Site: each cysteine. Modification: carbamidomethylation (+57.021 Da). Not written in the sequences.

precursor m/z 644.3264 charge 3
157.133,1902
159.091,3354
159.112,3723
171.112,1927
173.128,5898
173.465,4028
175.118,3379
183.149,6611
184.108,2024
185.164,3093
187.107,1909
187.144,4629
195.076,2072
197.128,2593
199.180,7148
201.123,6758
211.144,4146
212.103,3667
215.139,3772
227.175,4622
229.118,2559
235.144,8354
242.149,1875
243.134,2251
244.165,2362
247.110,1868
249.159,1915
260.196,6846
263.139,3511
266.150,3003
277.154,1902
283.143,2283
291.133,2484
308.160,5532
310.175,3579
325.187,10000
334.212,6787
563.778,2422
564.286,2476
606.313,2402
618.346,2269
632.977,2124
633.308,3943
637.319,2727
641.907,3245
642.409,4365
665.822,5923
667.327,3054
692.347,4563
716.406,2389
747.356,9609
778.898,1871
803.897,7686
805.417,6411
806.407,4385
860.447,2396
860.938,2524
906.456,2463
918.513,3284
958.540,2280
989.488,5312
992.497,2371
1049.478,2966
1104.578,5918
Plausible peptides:
- NPIIYFGHGAQDASAELK (prob. 90%)
Modified residues: none
Theoretical neutral mass: 1929.9585 Da
Error: -0.6 ppm
Share of listed intensity explained: 29%
Cleavages seen: 9 of 17
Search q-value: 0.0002
Residues whose order the peaks leave open: F6-G7, G9-D12, A13-E16, L17-K18
Fragment assignments:
260.20,y2
618.35,y6
989.49,y10
563.78,y11++
665.82,y13++
747.36,y14++
803.90,y15++
606.31,y17+++
212.10,b2
325.19,b3
805.42,b7
195.08,b2-NH3
308.16,b3-NH3
184.11,a2

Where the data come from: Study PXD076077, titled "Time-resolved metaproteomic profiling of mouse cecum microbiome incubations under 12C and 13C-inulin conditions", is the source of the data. For digestion, trypsin was used. MS instrument: Orbitrap Fusion | fragmentation: HCD.